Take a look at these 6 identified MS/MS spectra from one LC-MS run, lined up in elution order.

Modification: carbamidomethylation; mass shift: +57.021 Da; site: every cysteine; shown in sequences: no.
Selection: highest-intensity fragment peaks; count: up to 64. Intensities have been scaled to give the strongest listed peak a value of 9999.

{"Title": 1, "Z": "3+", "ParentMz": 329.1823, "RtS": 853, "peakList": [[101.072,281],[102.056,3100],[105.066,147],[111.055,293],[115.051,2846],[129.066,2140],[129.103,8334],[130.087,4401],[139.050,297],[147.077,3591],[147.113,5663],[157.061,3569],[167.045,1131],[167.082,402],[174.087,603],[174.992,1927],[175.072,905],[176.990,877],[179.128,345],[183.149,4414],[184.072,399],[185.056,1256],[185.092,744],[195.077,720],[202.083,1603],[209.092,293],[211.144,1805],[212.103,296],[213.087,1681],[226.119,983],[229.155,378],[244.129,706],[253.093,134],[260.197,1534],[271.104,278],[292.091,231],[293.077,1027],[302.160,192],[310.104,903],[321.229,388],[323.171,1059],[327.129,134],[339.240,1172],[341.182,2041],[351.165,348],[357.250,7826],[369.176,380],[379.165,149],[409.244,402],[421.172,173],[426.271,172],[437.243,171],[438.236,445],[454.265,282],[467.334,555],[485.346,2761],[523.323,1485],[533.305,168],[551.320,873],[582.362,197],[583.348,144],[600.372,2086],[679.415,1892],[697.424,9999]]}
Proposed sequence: SSNPDKPIK - secure
Residues the ladder does not order: none
Assignments: y1-H2O at 129.103; y1-NH3 at 130.087; a2 at 147.077; y1 at 147.113; b2-H2O at 157.061; int SN-CO at 174.087; b2 at 175.072; y3^2 at 179.128; int PI-CO at 183.149; int SN-H2O at 184.072; int PD-CO at 185.092; int SN at 202.083; int PI at 211.144; int NP at 212.103; int PD at 213.087; int DK at 244.129; y2 at 260.197; b3-H2O at 271.104; int NPD at 327.129; y3-H2O at 339.240; int PDK at 341.182; y3 at 357.250; int PDKP at 438.236; int DKPI at 454.265; y4-H2O at 467.334; y4 at 485.346; int PDKPI at 551.320; y5-H2O at 582.362; y5-NH3 at 583.348; y5 at 600.372; y6-H2O at 679.415; y6 at 697.424

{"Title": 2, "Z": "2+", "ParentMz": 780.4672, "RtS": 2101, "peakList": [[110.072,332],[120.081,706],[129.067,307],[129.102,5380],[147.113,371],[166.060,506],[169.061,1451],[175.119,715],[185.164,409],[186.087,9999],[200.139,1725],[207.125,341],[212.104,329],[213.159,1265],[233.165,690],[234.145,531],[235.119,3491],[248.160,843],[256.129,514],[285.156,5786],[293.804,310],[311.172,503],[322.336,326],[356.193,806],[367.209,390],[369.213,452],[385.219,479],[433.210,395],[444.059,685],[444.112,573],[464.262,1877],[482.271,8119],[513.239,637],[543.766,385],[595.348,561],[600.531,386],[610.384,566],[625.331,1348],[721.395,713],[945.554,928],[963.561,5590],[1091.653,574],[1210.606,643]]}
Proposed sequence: GQVLAKPGTILPHTK - secure
Protein: Elongation factor Tu (tufA, A0A0B7GXP9); Residues the ladder does not order: G1-Q2, L4-A5, P7-I10
Assignments: imm. H at 110.072; y1-H2O at 129.102; y1 at 147.113; b2-NH3 at 169.061; int VL-CO at 185.164; b2 at 186.087; int AK at 200.139; int PH-CO at 207.125; int VL at 213.159; int PH at 235.119; y2 at 248.160; int PGT at 256.129; b3 at 285.156; y3-H2O at 367.209; int PGTI at 369.213; y3 at 385.219; y4-H2O at 464.262; y4 at 482.271; y5 at 595.348; y9-H2O at 945.554; y9 at 963.561; y10 at 1091.653

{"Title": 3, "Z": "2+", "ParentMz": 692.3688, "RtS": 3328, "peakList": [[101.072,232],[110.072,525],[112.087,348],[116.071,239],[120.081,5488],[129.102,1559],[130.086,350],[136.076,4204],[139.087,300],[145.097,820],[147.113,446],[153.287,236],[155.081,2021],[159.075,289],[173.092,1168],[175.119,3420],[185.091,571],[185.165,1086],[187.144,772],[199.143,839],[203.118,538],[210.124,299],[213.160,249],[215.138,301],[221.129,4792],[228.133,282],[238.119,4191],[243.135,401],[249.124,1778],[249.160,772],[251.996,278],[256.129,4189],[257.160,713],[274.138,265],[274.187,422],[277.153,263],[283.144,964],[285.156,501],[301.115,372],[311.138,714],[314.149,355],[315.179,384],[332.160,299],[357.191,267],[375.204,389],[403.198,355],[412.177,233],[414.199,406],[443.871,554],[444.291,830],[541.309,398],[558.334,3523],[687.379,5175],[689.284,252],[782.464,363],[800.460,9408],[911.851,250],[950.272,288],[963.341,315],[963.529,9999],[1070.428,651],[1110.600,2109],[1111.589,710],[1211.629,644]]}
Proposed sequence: ATTFYLENGLVR - secure
Residues the ladder does not order: A1-T2, G9-L10
Assignments: imm. R-NH3 at 112.087; imm. F at 120.081; imm. Y at 136.076; a2 at 145.097; b2-H2O at 155.081; b2 at 173.092; y1 at 175.119; int LV-CO at 185.165; int LV at 213.160; int LE-CO at 215.138; int TF-CO at 221.129; int LE at 243.135; int TF at 249.124; int YL-CO at 249.160; b3-H2O at 256.129; y2-NH3 at 257.160; b3 at 274.138; y2 at 274.187; int YL at 277.153; int FY-CO at 283.144; int NGL at 285.156; int ENG at 301.115; int FY at 311.138; b4-H2O at 403.198; int LENG at 414.199; y4 at 444.291; y5-NH3 at 541.309; y5 at 558.334; y6 at 687.379; y7-H2O at 782.464; y7 at 800.460; y8 at 963.529; y9 at 1110.600; y10 at 1211.629

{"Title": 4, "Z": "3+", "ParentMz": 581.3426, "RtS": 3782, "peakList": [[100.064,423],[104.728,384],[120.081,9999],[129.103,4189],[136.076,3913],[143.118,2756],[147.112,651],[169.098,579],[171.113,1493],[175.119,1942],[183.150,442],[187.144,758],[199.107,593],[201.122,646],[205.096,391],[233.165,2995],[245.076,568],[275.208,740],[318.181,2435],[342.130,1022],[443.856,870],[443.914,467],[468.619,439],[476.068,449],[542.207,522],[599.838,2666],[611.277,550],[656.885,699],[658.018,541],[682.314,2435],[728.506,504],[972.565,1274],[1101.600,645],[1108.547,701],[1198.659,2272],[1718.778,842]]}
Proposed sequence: IFGILPEDEAVGLIKK - probable
Residues the ladder does not order: I1-G3, D8-E9, A10-I14
Assignments: imm. F at 120.081; y1-H2O at 129.103; int GI-CO at 143.118; y1 at 147.112; int GI at 171.113; int FG at 205.096; a2 at 233.165; int ED at 245.076; y2 at 275.208; b3 at 318.181; int PED at 342.130; int PEDEA at 542.207; y11^2 at 599.838; y7 at 728.506; y9 at 972.565; y10 at 1101.600; y11 at 1198.659

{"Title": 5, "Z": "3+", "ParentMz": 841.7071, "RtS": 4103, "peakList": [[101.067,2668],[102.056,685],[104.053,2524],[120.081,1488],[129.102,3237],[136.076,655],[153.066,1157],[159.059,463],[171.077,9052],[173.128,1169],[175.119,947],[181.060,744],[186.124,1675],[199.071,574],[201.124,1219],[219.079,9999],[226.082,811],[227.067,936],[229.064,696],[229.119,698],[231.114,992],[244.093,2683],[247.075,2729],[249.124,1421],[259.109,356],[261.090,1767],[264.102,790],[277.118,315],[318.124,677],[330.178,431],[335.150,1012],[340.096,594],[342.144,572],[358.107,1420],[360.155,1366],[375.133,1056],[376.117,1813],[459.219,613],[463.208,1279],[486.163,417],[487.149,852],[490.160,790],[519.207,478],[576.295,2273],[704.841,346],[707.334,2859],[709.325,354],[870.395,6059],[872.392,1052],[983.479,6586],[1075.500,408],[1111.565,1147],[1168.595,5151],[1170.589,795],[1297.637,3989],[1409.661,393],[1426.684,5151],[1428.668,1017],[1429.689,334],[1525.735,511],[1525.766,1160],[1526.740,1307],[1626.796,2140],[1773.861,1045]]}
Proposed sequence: DMQDMEFTVEEGKLYMLQCR - secure
Residues the ladder does not order: D1-M2, M5-E6, T8-V9
Assignments: imm. E at 102.056; imm. M at 104.053; imm. F at 120.081; imm. Y at 136.076; int TV-CO at 173.128; y1 at 175.119; int GK at 186.124; int TV at 201.124; a2 at 219.079; b2-H2O at 229.064; int VE at 229.119; int FT-H2O at 231.114; int QD at 244.093; b2 at 247.075; int FT at 249.124; int EF-H2O at 259.109; int ME at 261.090; int EF at 277.118; y2-NH3 at 318.124; y2 at 335.150; b3-NH3 at 358.107; b3 at 375.133; int DME at 376.117; y3 at 463.208; b4 at 490.160; y4 at 576.295; y11-H2O^2 at 704.841; y5 at 707.334; y6 at 870.395; y7 at 983.479; y8 at 1111.565; y9 at 1168.595; y10 at 1297.637; y11-NH3 at 1409.661; y11 at 1426.684; y13 at 1626.796; y14 at 1773.861

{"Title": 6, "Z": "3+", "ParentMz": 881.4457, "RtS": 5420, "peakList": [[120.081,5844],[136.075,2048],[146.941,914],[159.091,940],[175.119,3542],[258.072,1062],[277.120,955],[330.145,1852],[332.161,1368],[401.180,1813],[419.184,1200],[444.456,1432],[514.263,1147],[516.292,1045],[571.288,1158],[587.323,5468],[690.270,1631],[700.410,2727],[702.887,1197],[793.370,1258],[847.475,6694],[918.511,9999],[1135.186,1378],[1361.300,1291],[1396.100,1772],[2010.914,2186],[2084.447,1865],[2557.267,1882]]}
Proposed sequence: EFAAIYNPAYAGDDLIAFIAANGVR - probable
Protein: Uncharacterized protein (FUT82_15435, A0A0B7GUU1); Residues the ladder does not order: E1-F2, I5-I16, A21-V24
Assignments: imm. F at 120.081; imm. Y at 136.075; y1 at 175.119; b2 at 277.120; b3-H2O at 330.145; int PAY at 332.161; b4-H2O at 401.180; b4 at 419.184; b5-H2O at 514.263; y5 at 516.292; y6 at 587.323; y7 at 700.410; y8 at 847.475; y9 at 918.511

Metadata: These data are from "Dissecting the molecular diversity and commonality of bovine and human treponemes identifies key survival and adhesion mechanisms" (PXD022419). The sample: material: cell pellet. The peptides result from digestion with trypsin. Acquired on Q Exactive.